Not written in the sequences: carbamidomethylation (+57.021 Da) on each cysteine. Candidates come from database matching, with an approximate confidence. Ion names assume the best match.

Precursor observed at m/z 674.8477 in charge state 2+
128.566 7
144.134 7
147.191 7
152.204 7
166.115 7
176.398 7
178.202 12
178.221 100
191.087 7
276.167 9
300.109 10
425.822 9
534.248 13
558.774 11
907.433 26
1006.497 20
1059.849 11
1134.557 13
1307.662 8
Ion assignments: y2 (276.167), y4 (534.248), y6 (907.433), y7 (1006.497), y8 (1134.557), y8-H2O 2+ (558.774)
Putative peptide: LTQVMK(+114.04)EETR
Confidence: 99%
Lower-ranked matches: none close
Mods: a diglycine remnant of ubiquitin on K6
Formula: C55H97N17O20S
Mass error: -0.6 ppm
Matched intensity: 32%
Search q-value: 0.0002
Taxon: Homo sapiens
Precursor neutral mass: 1347.681 Da

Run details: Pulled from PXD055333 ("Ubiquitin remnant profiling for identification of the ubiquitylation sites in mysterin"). Species: Homo sapiens. Sample conditions: strain: HEK293T; material: cells; genotype: mysterin wild type overexpression; extract: K-ε-GG ubiquitin remnant peptide enrichment. Enzymatic digestion was performed using trypsin. Acquisition: HCD on Orbitrap Fusion Lumos.